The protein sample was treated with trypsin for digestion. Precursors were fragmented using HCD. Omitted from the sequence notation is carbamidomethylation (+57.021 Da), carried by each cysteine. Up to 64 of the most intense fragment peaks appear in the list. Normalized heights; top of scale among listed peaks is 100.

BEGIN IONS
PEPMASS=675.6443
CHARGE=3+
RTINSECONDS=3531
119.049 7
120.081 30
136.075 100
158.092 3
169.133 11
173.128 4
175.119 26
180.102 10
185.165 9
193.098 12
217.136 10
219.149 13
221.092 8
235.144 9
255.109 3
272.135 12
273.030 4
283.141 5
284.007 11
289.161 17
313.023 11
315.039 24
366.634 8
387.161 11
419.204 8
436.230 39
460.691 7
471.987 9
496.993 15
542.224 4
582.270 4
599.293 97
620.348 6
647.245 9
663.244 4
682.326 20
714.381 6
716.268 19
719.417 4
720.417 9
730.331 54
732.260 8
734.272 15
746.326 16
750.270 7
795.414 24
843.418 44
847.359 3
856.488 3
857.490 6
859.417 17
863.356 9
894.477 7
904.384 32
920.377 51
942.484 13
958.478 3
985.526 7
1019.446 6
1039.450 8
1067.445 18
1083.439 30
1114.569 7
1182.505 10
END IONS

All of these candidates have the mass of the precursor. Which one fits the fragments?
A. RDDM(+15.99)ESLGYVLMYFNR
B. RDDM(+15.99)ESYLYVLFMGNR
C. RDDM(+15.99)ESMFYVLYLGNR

A.

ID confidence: very strong
Peak labels:
  120.081 immonium F
  136.075 immonium Y
  158.092 y1-NH3
  175.119 y1
  193.098 internal GY-CO
  221.092 internal GY
  255.109 b2-NH3
  272.135 b2
  289.161 y2
  366.634 b6-H2O++
  387.161 b3
  419.204 y3-NH3
  436.230 y3
  460.691 b8++
  542.224 b9++
  582.270 y4-NH3
  599.293 y4
  663.244 b5
  730.331 y5
  732.260 b6-H2O
  750.270 b6
  843.418 y6
  863.356 b7
  920.377 b8
  942.484 y7
  1019.446 b9-CH4SO
  1083.439 b9
  1182.505 b10